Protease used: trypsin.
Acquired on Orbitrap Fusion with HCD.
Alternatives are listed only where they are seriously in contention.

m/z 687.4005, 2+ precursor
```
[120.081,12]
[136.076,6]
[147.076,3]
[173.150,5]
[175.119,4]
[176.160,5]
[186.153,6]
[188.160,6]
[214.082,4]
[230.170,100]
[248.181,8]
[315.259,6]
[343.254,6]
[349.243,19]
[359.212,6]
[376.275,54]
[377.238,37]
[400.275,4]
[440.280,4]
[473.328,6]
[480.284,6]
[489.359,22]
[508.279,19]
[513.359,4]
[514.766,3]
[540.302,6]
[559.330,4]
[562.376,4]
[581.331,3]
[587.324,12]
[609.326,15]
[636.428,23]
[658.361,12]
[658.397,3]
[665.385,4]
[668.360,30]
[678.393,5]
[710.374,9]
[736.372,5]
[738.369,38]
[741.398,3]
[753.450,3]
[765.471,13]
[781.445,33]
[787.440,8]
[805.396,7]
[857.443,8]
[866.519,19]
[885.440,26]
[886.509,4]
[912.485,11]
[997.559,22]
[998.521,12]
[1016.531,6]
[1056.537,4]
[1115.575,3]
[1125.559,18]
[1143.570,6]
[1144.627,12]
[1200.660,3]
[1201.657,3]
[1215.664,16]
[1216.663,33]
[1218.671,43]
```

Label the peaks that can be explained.
120.081 F immonium
230.170 whole tag
349.243 a1
376.275 y1
377.238 b1
480.284 a2
489.359 y2
508.279 b2
581.331 a3
609.326 b3
636.428 y3
678.393 precursor-H2O++
710.374 a4
738.369 b4
765.471 y4
857.443 a5
866.519 y5
885.440 b5
997.559 y6
998.521 b6

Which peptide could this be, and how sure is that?
  [+229.1629]-FMTEFLK[+229.1629] [0.99]

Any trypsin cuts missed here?
No missed sites.

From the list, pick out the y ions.
y1, y2, y3, y4, y5 and y6.

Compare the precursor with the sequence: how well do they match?
A theoretical m/z of 687.3988 puts the error at +2.5 ppm.

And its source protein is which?
IP12480p (CG9259, Q4V4W6), residues 334 to 340 (other genes whose proteins hold it: 1).